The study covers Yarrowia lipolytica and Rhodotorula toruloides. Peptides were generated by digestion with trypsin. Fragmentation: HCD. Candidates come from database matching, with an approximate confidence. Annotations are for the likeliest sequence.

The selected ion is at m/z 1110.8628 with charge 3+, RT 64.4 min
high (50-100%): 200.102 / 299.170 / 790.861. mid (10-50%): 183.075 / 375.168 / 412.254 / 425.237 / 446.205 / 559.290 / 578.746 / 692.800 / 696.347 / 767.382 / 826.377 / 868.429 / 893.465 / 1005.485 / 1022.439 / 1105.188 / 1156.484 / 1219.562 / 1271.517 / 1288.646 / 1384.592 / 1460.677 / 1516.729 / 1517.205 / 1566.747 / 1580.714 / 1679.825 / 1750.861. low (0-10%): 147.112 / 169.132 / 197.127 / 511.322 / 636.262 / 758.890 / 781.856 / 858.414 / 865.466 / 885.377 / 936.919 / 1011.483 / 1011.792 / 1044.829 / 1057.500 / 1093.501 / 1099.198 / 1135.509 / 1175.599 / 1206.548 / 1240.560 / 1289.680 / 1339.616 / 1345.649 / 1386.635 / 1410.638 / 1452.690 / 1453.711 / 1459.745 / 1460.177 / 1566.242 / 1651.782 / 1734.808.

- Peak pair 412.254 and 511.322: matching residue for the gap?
  Here the gap is 99.068, a match for valine (V) with its residue mass of 99.068.

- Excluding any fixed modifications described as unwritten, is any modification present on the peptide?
  Yes, this peptide carries trioxidation on C22 and N-ethylmaleimide on C29.

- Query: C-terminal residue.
  Lysine, symbol K.

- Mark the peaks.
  {"147.11": "y1", "169.13": "internal PV-CO", "183.08": "b2-NH3", "197.13": "internal PV", "200.10": "b2", "299.17": "b3", "375.17": "y2", "412.25": "b4", "425.24": "internal PVLD", "446.21": "y3", "511.32": "b5", "559.29": "y4", "578.75": "y9 2+", "636.26": "y10 2+", "692.80": "y11 2+", "696.35": "y5", "758.89": "b15 2+", "767.38": "y6", "781.86": "y13-H2O 2+", "790.86": "y13 2+", "826.38": "y14 2+", "865.47": "a8", "868.43": "y7", "893.47": "b8", "1005.49": "y8", "1105.19": "prec-NH3 3+", "1156.48": "y9", "1175.60": "b11", "1219.56": "y22 2+", "1271.52": "y10", "1384.59": "y11", "1386.64": "b26 2+", "1410.64": "y25 2+", "1459.75": "b14", "1460.18": "y26 2+", "1460.68": "y26 2+ isotope", "1566.24": "y28 2+", "1566.75": "y28 2+ isotope", "1580.71": "y13", "1679.83": "b16", "1750.86": "b17"}

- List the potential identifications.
  AQVIVMNHPGQIGNGYAPVLDC(triox)HTAHIAC(nem)K, 90%

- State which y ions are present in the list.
  y1, y2, y3, y4, y5, y6, y7, y8, y9, y10, y11, y13, y14, y22, y25, y26 and y28.

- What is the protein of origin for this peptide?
  Elongation factor 1-alpha (Rt10032_c19g6138, A0A511KP50, Rhodotorula toruloides), residues 340 to 369; number of other genes with the same peptide: 5.

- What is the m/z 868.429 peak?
  m/z 868.429: y7, the last 7 residues (TAHIACK), charge 1+.

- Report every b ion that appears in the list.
  b2, b3, b4, b5, b8, b11, b14, b15, b16, b17 and b26.